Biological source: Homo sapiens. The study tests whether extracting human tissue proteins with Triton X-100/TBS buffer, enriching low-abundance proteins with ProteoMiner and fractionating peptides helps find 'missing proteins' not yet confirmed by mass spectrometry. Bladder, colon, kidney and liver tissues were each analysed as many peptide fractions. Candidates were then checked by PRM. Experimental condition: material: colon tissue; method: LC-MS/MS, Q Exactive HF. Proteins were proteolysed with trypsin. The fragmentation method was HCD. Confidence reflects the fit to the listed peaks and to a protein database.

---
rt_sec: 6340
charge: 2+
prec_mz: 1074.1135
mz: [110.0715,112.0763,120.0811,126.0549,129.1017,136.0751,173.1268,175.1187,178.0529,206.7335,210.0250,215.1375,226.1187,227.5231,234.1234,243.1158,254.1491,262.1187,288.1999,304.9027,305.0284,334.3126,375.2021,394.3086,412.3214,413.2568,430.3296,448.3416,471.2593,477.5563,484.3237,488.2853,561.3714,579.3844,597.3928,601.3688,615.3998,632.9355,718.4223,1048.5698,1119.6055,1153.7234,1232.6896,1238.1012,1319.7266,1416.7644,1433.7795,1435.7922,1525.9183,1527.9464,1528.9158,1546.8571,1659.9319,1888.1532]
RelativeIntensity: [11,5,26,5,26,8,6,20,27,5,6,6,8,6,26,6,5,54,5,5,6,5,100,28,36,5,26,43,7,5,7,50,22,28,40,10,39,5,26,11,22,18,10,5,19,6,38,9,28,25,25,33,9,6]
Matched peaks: 175.1187 y1 +R | 288.1999 y2 +L | 484.3237 y4 +PV | 718.4223 y6 +FS | 1048.5698 y9 +SKD | 1119.6055 y10 +A | 1232.6896 y11 +L | 1319.7266 y12 +S | 1433.7795 y13 +N | 1546.8571 y14 +I | 1659.9319 y15 +L | 262.1187 b2 +NF | 375.2021 b3 +L | 488.2853 b4 +L | 601.3688 b5 +L | 471.2593 b4-NH3 | 234.1234 a2 | 120.0811 F immonium
ID: NFLLLINSLASKDFSPVLR (prob. 99%)
Modifications: none
Molecular formula: C100H163N25O27
Theoretical neutral mass: 2146.2150 Da
Mass error: -1.2 ppm
Share of listed intensity explained: 46%
Bond coverage: 13 of 18
Order taken from the database: N1-F2, S11-D13, F14-S15, P16-V17